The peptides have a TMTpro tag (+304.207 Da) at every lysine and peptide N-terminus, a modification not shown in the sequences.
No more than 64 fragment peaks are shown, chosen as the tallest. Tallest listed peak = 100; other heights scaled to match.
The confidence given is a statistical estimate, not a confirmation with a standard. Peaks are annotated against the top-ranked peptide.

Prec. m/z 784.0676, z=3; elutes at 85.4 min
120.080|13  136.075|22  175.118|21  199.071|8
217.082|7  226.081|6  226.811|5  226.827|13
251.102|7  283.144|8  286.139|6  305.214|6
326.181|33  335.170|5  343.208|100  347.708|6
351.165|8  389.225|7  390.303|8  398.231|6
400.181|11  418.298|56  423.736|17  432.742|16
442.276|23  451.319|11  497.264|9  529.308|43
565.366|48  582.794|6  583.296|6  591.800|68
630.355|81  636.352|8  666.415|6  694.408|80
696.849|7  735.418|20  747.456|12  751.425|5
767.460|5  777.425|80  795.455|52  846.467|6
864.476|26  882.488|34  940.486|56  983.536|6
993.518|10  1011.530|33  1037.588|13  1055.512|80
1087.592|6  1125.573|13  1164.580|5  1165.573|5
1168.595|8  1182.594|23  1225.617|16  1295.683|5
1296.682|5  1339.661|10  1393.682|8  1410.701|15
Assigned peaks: 120.08 [imm. F], 136.08 [imm. Y], 175.12 [y1+], 199.07 [int(SE-H2O)], 217.08 [int(SE)], 286.14 [int(GLD)], 305.21 [intact tag], 326.18 [y3-NH3+], 343.21 [y3+], 390.30 [a1+], 400.18 [int(NGLD)], 418.30 [b1+], 442.28 [y4+], 529.31 [y5+], 565.37 [b2+], 630.36 [y6+], 666.42 [a3+], 694.41 [b3+], 767.46 [a4+], 777.43 [y7+], 795.46 [b4+], 864.48 [b5-H2O+], 882.49 [b5+], 940.49 [y8+], 983.54 [a6+], 993.52 [b6-H2O+], 1011.53 [b6+], 1055.51 [y9+], 1125.57 [b7+], 1164.58 [b8-H2O+], 1165.57 [b8-NH3+], 1168.60 [y10+], 1182.59 [b8+], 1225.62 [y11+], 1295.68 [b9+], 1296.68 [b9+ isotope], 1339.66 [y12+], 1393.68 [b10-NH3+], 1410.70 [b10+]
Rank 1: LFETSENGLDYFTSVPAR [0.99]
Modifications: only the fixed ones; Formula: C100[13C]7H161N23[15N]2O34; Precursor mass error: -0.2 ppm; Share of listed intensity explained: 79%; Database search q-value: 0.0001; Neutral mass: 2349.181 Da

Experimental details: Digested with trypsin. Acquisition was done on Orbitrap Fusion Lumos.